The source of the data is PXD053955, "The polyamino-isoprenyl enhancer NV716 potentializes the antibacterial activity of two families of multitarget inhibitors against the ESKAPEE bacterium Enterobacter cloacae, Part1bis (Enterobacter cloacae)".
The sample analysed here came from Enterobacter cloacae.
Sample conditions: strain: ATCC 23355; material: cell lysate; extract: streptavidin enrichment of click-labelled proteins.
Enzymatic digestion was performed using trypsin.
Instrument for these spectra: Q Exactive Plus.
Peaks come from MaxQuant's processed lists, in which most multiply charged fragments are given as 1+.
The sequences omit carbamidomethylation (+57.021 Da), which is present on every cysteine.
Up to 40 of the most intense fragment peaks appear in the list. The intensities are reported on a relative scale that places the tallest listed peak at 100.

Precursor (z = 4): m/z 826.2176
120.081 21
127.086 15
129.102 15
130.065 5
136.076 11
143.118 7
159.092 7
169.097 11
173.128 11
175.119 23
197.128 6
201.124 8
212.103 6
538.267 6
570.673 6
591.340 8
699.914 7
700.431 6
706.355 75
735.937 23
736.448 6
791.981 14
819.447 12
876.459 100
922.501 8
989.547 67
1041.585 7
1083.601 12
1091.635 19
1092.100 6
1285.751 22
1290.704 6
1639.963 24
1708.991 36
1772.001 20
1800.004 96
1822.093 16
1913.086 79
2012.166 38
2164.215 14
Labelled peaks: y1 at 175.119, y4 at 538.267, y6 at 706.355, y7 at 819.447, y8 at 876.459, y9 at 989.547, y12 at 1290.704, b13 at 1285.751, b14^2+ at 699.914, b16^2+ at 791.981, b17 at 1639.963, b18 at 1800.004, b19 at 1913.086, b20 at 2012.166, b21-17^2+ at 1041.585, b22-17^2+ at 1092.100, a18 at 1772.001, int(PA) at 169.097, immonium Y at 136.076
Putative peptide: LPAGSRPLLVSHGIALGCLVSTILGLPAYAER
Confidence: high, 90%
PTMs: only the fixed ones; Mass error: +1.0 ppm; Explained intensity: 71%; Cleavages seen: 13 of 31; Neutral mass: 3300.841 Da